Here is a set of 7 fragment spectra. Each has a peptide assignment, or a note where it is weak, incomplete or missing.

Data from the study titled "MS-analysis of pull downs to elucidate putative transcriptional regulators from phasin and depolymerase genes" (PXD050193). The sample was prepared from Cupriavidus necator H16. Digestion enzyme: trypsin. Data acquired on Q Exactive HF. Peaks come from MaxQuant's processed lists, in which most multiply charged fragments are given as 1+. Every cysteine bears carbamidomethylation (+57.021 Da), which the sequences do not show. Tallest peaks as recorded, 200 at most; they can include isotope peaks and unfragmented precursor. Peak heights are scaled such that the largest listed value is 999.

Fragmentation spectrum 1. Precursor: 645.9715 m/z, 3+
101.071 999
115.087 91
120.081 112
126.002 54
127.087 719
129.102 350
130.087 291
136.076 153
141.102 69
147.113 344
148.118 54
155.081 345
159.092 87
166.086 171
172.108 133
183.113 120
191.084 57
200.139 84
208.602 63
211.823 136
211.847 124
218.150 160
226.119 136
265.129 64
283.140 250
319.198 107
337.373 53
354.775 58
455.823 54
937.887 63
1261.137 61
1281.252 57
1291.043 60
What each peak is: y1 147.113, y2 218.150, y3 319.198, b2 155.081, b3 283.140, y1-H2O 129.102, y1-NH3 130.087, y2-H2O 200.139, b3-H2O 265.129, a2 127.087, internal PQ 226.119, Q immonium 101.071, Y immonium 136.076, W immonium 159.092
Assignment: GPQVM[+15.9949]AGYWNRPDETAK, 0.90

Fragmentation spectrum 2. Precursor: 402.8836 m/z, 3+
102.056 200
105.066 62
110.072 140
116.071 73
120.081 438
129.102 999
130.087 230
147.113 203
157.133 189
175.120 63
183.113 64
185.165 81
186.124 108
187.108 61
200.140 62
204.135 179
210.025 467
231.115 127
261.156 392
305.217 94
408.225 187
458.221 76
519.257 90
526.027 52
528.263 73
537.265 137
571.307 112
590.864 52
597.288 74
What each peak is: y1 147.113, y2 204.135, y3 261.156, y4 408.225, y5 537.265, b2 200.140, b4 458.221, b5 571.307, y1-H2O 129.102, y1-NH3 130.087, y2-H2O 186.124, y2-NH3 187.108, y5-H2O 519.257, b2-NH3 183.113, E immonium 102.056, F immonium 120.081
Assignment: AKEELVEFGGK, 0.99

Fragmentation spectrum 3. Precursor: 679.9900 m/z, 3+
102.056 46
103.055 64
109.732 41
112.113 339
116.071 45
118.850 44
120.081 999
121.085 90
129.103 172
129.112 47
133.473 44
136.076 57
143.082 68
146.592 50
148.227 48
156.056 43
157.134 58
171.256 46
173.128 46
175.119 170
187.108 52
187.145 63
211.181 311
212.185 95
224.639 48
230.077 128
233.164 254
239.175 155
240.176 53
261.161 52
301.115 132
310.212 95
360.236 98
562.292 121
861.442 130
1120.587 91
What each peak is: y1 175.119, y3 360.236, y5 562.292, y8 861.442, b2 261.161, a2 233.164, internal ND 230.077, internal NDA 301.115, E immonium 102.056, F immonium 120.081, R immonium 129.112, F immonium M+1 121.085
Assignment: FLNDAIECDVDAISDGKR, 0.45; or FLNDAIECDVDALSDGKR, 0.45
The sequence fits with Ile and with Leu.

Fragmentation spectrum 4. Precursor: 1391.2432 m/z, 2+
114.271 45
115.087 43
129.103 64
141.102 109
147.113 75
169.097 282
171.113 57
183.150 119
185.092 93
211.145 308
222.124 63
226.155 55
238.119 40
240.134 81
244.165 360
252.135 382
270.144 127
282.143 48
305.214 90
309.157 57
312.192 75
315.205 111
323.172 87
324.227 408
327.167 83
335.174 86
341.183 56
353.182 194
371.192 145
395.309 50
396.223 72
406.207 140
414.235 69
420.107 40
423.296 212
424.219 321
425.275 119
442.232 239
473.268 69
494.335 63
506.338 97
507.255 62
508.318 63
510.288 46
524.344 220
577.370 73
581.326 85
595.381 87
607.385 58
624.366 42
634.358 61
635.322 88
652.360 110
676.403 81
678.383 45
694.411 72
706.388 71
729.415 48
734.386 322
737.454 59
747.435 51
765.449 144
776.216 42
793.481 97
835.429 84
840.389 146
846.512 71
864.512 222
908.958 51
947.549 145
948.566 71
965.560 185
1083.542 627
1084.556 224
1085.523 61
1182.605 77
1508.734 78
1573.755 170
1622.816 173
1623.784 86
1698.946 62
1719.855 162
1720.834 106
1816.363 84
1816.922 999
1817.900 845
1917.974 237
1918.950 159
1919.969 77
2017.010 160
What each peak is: y1 147.113, y2 244.165, y3 315.205, y5 473.268, y11 1083.542, y12 1182.605, y17 1622.816, y18 1719.855, y19 1816.922, y19^2 908.958, y20 1917.974, y21 2017.010, b2 169.097, b3 240.134, b4 341.183, b5 442.232, b7 652.360, b8 765.449, b9 864.512, b10 965.560, b18 1698.946, y1-H2O 129.103, y2-H2O 226.155, b3-H2O 222.124, b4-H2O 323.172, b5-H2O 424.219, b7-H2O 634.358, b8-H2O 747.435, b9-H2O 846.512, b10-H2O 947.549, a2 141.102, a5 414.235, a8 737.454, internal PL-CO 183.150, internal PL 211.145, internal PPG 252.135, internal PAT 270.144, internal PPGG 309.157, internal TPL 312.192, internal PLL 324.227, internal PTQ 327.167, internal TPPG 353.182, internal PATT 371.192, internal PPGGP 406.207, internal PLLV 423.296, internal TPLL 425.275, internal PPGGPT 507.255, internal PLLVT 524.344, internal PATTPL 581.326
Assignment: APATTPLLVTPPGGPTQVPEGAQQSAAPK, 0.99

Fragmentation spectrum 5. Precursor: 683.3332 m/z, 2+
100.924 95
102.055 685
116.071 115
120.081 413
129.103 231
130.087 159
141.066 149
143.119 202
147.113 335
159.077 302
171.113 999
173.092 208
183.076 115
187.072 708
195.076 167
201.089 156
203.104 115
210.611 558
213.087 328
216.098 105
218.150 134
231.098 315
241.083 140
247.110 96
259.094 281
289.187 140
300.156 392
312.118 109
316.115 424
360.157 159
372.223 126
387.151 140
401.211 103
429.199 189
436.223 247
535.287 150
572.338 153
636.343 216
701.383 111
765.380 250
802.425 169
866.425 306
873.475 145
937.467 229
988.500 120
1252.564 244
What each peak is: y1 147.113, y2 218.150, y3 289.187, y4 436.223, y5 535.287, y6 636.343, y7 765.380, y8 866.425, y9 937.467, y12 1252.564, b2 171.113, b3 300.156, b4 429.199, y1-H2O 129.103, y1-NH3 130.087, y4-CH4SO 372.223, y6-CH4SO 572.338, y7-CH4SO 701.383, y8-CH4SO 802.425, a2 143.119, internal GEE 316.115, internal GEEA 387.151, E immonium 102.055
Assignment: IGEEATETVM[+15.9949]AAK, 0.99

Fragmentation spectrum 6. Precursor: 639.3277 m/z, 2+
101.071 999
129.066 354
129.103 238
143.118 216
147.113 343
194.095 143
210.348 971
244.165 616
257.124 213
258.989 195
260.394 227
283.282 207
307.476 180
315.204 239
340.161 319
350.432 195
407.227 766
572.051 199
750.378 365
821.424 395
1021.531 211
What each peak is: y1 147.113, y3 407.227, y8 750.378, y9 821.424, y11 1021.531, b2 129.066, b3 257.124, y1-H2O 129.103, b4-H2O 340.161, a2 101.071
Assignment: AGQTVAGGGTAPYK, 0.90

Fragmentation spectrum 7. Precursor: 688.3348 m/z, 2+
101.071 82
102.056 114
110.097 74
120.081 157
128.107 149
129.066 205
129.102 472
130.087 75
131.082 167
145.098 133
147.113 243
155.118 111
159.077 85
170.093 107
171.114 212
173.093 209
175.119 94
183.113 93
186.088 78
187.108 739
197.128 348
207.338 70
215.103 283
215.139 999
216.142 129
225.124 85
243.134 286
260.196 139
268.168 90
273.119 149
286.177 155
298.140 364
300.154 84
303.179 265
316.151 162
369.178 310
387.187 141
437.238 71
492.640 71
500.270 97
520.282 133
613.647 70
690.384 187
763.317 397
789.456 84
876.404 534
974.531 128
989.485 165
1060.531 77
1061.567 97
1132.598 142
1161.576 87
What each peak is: y1 175.119, y3 303.179, y7 763.317, y8 876.404, y9 989.485, y10 1060.531, y11 1161.576, b2 215.103, b3 316.151, b4 387.187, b5 500.270, b3-H2O 298.140, b4-H2O 369.178, a2 187.108, internal TAL-H2O 268.168, internal TAL 286.177
Assignment: DVTALINACDAGR, 0.99